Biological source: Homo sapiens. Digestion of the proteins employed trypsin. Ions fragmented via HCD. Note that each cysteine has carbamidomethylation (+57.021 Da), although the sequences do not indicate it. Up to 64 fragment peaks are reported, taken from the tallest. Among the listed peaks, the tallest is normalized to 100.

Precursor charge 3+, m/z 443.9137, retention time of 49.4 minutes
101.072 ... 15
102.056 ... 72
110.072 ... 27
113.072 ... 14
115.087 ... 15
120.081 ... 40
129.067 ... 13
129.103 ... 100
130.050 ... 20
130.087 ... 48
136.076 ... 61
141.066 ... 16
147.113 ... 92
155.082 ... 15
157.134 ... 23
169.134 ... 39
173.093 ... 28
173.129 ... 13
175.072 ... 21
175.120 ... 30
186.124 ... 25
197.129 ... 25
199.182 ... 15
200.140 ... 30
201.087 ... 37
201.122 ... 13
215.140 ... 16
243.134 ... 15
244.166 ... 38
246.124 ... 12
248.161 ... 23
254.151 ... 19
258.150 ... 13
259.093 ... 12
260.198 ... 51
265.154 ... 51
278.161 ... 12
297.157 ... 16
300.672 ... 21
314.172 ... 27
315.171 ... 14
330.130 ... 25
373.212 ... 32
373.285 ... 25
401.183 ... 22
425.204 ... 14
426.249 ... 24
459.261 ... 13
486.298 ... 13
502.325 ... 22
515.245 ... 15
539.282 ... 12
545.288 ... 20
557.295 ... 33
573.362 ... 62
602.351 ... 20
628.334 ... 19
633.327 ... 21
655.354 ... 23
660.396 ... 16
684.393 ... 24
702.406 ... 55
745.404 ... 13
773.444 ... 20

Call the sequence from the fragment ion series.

The precursor has m/z 443.9137 and charge 3+, which gives a neutral mass of 1328.719 Da.

With water plus a proton (19.018) as the starting point, the y ladder from the C-terminus reads:
y1 147.113: +128.095 = K
y2 260.198: +113.085 = L/I
y3 373.285: +113.087 = L/I
y4 502.325: +129.040 = E
y5 573.362: +71.037 = A
y6 702.406: +129.044 = E
y7 773.444: +71.038 = A
Delta mass, final y ion to intact peptide (MH+): 556.28 = unidentified residues

We read the b series from the N-terminus, starting from a proton (1.007):
b2 186.124: +185.117 = a gap, perhaps G + K
b3 315.171: +129.047 = E
b5 557.295: +242.124 = a gap, perhaps E + L/I, or K + N
b6 628.334: +71.039 = A

Result: [185.117]E[242.124]AEAELLK, incomplete where a mass is shown. Read L as L or I.

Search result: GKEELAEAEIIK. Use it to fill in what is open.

- GK: calculated 185.116, observed 185.117
- EL: calculated 242.127, observed 242.124
Total: 1328.719 Da calculated, 1328.719 Da from the precursor.

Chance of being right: 0.99
Peak assignments: y1 at 147.113; y2 at 260.198; y3 at 373.285; y4 at 502.325; y5 at 573.362; y6 at 702.406; y7 at 773.444; b2 at 186.124; b3 at 315.171; b5 at 557.295; b6 at 628.334; y1-H2O at 129.103; y1-NH3 at 130.087; y6-H2O at 684.393; b3-H2O at 297.157; b5-H2O at 539.282; internal-ELA at 314.172; internal-EAE at 330.130; imm(E) at 102.056